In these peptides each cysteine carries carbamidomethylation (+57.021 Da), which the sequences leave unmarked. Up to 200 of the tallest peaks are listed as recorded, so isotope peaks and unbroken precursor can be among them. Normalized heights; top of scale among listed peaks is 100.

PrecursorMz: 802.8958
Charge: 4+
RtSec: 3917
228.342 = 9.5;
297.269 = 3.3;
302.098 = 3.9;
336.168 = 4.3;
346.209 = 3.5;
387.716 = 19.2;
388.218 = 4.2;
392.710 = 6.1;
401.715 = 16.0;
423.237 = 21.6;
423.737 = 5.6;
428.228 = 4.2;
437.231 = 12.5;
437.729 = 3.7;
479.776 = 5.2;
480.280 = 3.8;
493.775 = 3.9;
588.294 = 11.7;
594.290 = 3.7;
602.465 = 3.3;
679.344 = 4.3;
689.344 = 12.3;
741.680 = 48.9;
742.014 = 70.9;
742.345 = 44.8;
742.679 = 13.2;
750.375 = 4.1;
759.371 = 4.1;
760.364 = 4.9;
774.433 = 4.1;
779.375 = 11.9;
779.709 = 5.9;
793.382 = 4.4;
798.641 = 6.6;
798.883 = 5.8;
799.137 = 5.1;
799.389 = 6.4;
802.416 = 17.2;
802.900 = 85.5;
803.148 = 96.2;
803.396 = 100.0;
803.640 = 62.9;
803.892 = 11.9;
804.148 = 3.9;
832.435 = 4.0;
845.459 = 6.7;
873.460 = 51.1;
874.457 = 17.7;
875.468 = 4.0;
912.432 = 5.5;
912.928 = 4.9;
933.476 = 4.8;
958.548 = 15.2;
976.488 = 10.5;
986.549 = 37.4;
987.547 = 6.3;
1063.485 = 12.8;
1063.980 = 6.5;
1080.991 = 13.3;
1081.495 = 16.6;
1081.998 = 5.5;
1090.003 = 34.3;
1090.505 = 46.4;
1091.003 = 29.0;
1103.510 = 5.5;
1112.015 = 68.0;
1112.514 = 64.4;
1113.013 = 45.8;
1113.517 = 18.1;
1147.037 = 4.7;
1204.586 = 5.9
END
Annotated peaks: no ion series assigned
Interpretation: no confident match

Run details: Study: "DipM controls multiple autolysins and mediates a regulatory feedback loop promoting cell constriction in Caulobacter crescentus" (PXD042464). The material is from Caulobacter vibrioides. Conditions of this sample: strain: NA1000 derivative; material: cells; extract: anti-FLAG co-immunoprecipitation after formaldehyde crosslinking. Proteolysis was carried out with trypsin. For these measurements the instrument was Q Exactive Plus and fragmentation was done by HCD.